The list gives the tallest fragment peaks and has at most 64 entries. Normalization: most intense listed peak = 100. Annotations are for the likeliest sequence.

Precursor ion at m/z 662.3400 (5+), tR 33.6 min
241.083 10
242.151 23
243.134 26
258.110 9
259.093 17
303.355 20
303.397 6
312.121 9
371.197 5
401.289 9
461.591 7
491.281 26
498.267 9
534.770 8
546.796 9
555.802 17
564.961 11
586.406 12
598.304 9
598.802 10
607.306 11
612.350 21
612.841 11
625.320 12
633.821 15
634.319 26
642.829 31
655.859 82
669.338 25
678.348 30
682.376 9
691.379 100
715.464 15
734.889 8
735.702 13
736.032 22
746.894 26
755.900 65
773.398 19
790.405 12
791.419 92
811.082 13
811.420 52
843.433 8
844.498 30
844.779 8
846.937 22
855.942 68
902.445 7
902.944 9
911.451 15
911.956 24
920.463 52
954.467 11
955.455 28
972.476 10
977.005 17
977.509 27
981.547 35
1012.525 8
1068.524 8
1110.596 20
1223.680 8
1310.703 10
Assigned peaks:
- y3, 401.289
- y5, 586.406
- y7, 844.498
- y8, 981.547
- y8(2+), 491.281
- y9, 1110.596
- y9(2+), 555.802
- y10, 1223.680
- y10(2+), 612.350
- y11, 1310.703
- y11(2+), 655.859
- y12(2+), 691.379
- y13(2+), 755.900
- y14(2+), 791.419
- y15(2+), 855.942
- y16(2+), 920.463
- y17(2+), 977.005
- y18(2+), 1012.525
- b3, 371.197
- b7, 843.433
- b8, 972.476
- b10(2+), 607.306
- b11(2+), 642.829
- b12(2+), 678.348
- b13(2+), 734.889
- y9-H2O(2+), 546.796
- y12-H2O(2+), 682.376
- y13-H2O(2+), 746.894
- y15-H2O(2+), 846.937
- y16-H2O(2+), 911.451
- y16-NH3(2+), 911.956
- b8-H2O, 954.467
- b9-NH3, 1068.524
- b9-NH3(2+), 534.770
- b10-H2O(2+), 598.304
- b10-NH3(2+), 598.802
- b11-H2O(2+), 633.821
- b11-NH3(2+), 634.319
- b12-H2O(2+), 669.338
- b14-H2O(2+), 790.405
- internal EE-H2O, 241.083
- internal LQ, 242.151
- internal VE[Methyl], 243.134
- internal QE, 258.110
- internal EE, 259.093
- y17(2+) 13C, 977.509
Proposed peptide: QVE[Methyl]QEKSELQAALEEAEASLEHEEGKILR
Confidence: tentative
Next best: QVEQE[Methyl]KSELQAALEEAEASLEHEEGKILR (speculative)
Observed mass: 3306.664 Da

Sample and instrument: The sample material stems from Homo sapiens. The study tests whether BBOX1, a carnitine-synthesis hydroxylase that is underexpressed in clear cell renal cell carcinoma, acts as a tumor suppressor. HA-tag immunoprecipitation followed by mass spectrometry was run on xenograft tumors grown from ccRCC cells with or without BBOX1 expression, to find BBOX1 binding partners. The protease used was trypsin. Instrument: Q Exactive HF; fragmentation: HCD.